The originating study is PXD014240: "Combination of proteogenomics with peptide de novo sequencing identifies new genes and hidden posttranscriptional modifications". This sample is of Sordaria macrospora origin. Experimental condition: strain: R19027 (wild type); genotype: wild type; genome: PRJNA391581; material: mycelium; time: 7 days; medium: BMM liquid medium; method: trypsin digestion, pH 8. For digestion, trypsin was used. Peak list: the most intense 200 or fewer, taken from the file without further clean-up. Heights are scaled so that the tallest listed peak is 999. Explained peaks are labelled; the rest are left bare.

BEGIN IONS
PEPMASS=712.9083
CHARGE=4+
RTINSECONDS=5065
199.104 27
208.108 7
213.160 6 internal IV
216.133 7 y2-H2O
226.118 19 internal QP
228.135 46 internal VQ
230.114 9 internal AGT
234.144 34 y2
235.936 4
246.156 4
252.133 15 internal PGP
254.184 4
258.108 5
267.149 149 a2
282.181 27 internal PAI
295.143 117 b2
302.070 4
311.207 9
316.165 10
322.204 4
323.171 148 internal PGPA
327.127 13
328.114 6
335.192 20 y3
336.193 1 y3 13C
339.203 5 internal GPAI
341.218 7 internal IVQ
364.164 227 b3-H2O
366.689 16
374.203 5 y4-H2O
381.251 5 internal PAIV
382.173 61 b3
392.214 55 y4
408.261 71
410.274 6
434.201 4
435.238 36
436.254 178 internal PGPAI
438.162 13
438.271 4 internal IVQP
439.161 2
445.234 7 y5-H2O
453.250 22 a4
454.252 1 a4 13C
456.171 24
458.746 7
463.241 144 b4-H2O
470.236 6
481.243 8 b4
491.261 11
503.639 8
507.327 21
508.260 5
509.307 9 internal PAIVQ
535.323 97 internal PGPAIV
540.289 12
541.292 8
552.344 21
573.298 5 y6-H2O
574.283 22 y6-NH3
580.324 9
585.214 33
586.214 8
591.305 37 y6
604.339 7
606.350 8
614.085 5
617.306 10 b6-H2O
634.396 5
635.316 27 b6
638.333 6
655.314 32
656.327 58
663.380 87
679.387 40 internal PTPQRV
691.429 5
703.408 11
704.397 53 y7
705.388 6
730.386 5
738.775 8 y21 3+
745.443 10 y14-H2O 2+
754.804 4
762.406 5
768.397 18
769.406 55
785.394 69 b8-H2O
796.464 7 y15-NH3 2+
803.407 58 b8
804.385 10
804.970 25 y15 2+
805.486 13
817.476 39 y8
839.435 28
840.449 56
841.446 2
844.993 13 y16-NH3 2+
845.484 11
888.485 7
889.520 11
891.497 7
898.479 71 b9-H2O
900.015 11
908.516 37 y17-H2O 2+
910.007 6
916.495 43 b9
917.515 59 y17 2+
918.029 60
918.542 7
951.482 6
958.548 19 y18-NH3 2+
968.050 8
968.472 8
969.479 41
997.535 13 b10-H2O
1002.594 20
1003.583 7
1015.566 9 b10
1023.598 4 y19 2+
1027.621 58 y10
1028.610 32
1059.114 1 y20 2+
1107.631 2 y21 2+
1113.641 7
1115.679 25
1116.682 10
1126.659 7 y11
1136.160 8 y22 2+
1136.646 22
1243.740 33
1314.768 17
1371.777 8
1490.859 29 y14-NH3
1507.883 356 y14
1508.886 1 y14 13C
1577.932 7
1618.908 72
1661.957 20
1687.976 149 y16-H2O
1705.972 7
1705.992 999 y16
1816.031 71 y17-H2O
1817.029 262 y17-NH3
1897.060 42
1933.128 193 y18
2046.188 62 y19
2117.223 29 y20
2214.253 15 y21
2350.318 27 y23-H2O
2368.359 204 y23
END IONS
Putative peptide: FFSVPGPAIVQPTPQRVPLLLQAGTSK
Reliability: 99%
Modified residues: none
Monoisotopic mass: 2847.6011 Da
Mass error: +1.1 ppm
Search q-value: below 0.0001
Organism: Sordaria macrospora
Order not shown by the fragments: P14-R16, P18-L19, Q22-A23, S26-K27